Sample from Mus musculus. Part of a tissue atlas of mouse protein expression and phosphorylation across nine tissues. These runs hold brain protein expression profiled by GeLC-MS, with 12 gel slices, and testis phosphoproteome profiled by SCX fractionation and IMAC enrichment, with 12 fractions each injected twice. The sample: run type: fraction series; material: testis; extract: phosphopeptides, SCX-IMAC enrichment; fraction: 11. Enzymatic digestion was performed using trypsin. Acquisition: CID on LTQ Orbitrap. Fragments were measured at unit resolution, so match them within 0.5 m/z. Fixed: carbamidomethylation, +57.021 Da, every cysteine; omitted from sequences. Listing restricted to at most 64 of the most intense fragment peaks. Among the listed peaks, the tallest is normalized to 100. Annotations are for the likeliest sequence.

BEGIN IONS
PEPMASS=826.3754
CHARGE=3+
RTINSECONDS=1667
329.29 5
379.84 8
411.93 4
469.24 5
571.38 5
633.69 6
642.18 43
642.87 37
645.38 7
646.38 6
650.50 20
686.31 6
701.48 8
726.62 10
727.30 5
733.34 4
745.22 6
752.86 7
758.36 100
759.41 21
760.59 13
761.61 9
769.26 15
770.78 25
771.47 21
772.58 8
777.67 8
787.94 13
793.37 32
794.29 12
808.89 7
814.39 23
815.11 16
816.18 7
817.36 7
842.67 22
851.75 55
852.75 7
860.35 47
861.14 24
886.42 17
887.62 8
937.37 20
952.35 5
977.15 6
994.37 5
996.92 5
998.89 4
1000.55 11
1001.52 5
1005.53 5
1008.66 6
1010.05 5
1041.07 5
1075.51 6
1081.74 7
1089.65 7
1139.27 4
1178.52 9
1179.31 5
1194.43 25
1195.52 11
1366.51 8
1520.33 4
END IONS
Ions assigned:
329.29: y3 +GPR
645.38: y6 +GQM
758.36: y7 +P(ox)
379.84: y7^2
886.42: y9 +GA
1000.55: y10 +N
642.18: y13^2 +PGE
770.78: y16^2 +P(ox)GS
726.62: y23^3
769.26: y25^3 +AG
469.24: b6
937.37: b11
1194.43: b14 +P(ox)GS
860.35: b20^2
733.34: b9-18
851.75: b20-18^2 or b20-17^2
759.41: y7 M+1
1001.52: y10 M+1
1195.52: b14 M+1
Peptide call: GDAGPAGPKGEP(ox)GSPGENGAP(ox)GQMGPR (prob. 0.30); or GDAGPAGPKGEPGSP(ox)GENGAP(ox)GQMGPR (prob. 0.05)
Observed mass: 2476.104 Da